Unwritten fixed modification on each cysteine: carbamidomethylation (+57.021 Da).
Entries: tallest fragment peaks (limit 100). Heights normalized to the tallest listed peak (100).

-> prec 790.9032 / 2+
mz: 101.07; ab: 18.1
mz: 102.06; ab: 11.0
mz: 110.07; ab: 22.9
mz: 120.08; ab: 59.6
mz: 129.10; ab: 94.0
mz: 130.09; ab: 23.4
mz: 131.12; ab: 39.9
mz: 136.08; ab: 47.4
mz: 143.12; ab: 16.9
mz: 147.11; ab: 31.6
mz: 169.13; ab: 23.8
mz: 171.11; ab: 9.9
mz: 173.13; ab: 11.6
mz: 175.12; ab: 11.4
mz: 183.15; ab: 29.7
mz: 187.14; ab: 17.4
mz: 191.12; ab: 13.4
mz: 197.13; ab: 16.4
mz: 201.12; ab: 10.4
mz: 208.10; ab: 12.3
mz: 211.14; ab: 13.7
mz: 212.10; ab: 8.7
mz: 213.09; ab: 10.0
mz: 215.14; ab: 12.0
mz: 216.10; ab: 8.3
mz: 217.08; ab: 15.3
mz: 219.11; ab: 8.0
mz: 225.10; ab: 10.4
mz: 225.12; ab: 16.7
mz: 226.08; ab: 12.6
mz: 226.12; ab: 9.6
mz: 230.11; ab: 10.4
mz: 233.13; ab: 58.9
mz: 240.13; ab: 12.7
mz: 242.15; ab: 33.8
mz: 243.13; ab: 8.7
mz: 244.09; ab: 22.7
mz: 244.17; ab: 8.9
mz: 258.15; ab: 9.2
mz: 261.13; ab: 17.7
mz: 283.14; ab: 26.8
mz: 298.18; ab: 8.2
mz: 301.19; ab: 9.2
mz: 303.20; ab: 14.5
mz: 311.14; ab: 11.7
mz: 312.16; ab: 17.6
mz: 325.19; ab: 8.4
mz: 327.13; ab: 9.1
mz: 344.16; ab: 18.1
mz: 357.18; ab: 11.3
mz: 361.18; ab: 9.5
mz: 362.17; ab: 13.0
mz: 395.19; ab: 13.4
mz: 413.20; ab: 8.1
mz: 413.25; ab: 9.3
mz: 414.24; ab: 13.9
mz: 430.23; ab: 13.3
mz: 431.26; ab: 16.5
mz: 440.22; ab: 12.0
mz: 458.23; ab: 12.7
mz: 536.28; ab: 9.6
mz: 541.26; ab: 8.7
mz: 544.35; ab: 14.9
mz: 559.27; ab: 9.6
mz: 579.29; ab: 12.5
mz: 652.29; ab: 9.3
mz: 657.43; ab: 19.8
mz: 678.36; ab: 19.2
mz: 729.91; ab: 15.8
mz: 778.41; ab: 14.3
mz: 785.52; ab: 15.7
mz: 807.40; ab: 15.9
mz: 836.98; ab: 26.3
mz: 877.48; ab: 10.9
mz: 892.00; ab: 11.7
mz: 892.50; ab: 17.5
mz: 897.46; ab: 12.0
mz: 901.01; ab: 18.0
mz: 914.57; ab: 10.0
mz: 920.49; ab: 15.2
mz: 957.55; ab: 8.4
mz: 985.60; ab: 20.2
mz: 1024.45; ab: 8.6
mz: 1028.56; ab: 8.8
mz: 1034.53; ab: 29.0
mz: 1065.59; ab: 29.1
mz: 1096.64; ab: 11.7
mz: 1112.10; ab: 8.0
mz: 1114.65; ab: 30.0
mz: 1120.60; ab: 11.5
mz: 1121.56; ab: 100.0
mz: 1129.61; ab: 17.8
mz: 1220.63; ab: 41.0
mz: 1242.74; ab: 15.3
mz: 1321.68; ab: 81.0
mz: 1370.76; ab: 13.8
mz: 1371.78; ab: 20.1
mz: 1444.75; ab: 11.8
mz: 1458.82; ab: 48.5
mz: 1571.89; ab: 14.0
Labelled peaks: -
Rank 1: unidentified
Observed mass: 1579.792 Da

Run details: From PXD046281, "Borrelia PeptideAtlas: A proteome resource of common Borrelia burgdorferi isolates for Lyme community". Organism of origin: Borreliella burgdorferi. Experimental condition: run type: fraction series; strain: B31-5A4; extract: total proteome, high pH reversed-phase fractionation; fraction: fraction 5.